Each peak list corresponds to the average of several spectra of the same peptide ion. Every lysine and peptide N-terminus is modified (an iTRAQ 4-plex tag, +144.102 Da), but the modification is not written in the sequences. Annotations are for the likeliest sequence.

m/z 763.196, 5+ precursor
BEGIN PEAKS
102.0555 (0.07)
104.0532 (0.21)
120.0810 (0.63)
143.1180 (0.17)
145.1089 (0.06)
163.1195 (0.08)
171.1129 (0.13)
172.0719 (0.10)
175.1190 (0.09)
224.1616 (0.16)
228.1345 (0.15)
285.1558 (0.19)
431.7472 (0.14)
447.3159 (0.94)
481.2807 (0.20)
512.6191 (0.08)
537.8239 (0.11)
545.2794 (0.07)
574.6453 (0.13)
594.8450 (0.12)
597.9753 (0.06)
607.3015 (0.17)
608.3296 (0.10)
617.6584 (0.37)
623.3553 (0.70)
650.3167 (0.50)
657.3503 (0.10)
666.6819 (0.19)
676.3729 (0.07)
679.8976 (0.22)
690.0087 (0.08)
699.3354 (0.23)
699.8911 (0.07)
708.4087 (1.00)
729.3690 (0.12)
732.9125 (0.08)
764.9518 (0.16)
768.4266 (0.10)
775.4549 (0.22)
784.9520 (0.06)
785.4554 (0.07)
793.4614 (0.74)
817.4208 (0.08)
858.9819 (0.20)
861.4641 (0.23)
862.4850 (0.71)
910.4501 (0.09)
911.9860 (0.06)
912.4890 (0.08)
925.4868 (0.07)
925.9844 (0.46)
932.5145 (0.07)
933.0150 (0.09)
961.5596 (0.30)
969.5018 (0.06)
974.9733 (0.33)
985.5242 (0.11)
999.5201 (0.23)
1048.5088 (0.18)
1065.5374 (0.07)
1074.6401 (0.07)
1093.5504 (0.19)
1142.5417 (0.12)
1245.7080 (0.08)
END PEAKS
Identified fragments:
102.0555: E immonium
104.0532: M immonium
120.0810: F immonium
143.1180: int. GL-CO
145.1089: tag ion
171.1129: int. GL
172.0719: int. GN
175.1190: y1+
224.1616: y2++
228.1345: int. NL
285.1558: int. LGN
431.7472: y7++
447.3159: y2+
481.2807: y8++
537.8239: y9++
545.2794: b12+++
594.8450: y10++
607.3015: b14+++
623.3553: y11++
650.3167: b15+++
676.3729: b10-H3PO4++
679.8976: y12++
699.3354: b16+++
699.8911: y13-NH3++
708.4087: y13++
732.9125: b11-H3PO4++
764.9518: y14++
768.4266: b12-H3PO4++
775.4549: y6+
784.9520: y15-NH3++
785.4554: y15-NH3++ isotope
793.4614: y15++
817.4208: b12++
858.9819: y16++
861.4641: b14-H3PO4++
862.4850: y7+
910.4501: b14++
925.9844: b15-H3PO4++
932.5145: y17++
933.0150: y17++ isotope
961.5596: y8+
974.9733: b15++
999.5201: b16-H3PO4++
1048.5088: b16++
1074.6401: y9+
1093.5504: b18-H3PO4++
1142.5417: b18++
1245.7080: y11+
Call: EREGS(+79.97)LKGHSLAGEEFMGLGLGNLVSGGVDKR
Conf.: moderate, 70%
Lower-ranked matches: EREGSLKGHS(+79.97)LAGEEFMGLGLGNLVSGGVDKR, very weak, 30%
The doubt is over which residue is modified.

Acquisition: The sample analysed here came from Mus musculus. Method used for fragmentation: HCD.